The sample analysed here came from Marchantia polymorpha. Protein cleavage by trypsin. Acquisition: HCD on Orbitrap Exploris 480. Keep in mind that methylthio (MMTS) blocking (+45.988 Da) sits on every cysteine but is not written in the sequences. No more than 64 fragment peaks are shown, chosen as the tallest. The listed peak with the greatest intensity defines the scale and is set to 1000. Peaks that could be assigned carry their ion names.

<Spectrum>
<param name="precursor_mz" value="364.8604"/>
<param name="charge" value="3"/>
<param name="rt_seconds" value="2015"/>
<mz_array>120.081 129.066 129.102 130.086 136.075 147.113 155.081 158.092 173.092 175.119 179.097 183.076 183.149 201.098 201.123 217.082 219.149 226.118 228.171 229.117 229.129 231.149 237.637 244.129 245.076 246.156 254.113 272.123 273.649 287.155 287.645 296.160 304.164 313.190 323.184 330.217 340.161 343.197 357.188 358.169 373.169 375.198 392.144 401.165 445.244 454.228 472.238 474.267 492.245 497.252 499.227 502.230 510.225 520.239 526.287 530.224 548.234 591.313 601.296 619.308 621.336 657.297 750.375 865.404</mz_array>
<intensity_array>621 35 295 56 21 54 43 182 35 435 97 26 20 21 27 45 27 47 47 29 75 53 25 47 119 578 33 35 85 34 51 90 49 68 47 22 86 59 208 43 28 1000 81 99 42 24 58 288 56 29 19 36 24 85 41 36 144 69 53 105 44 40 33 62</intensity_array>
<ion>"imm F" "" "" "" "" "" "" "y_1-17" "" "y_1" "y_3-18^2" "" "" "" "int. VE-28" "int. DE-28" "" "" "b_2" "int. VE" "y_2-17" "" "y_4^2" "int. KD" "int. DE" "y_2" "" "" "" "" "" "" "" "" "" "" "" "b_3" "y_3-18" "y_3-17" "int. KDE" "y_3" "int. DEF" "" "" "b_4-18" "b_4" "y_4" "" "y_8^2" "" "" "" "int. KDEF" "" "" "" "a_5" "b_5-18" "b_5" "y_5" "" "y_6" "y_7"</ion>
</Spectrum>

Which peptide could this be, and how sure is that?
VKDEFVEAR
Assignment confidence: confident

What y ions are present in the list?
y1, y2, y3, y4, y5, y6, y7 and y8.

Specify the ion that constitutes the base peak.
What appears at m/z 375.198 is y_3, namely the last 3 residues (EAR), charge 1+.

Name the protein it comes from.
Small acidic protein-like domain-containing protein (AXG93_2841s1210, A0A176WR45), residues 596 to 604.

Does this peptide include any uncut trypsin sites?
Cleavage did not occur after K2; the total is 1.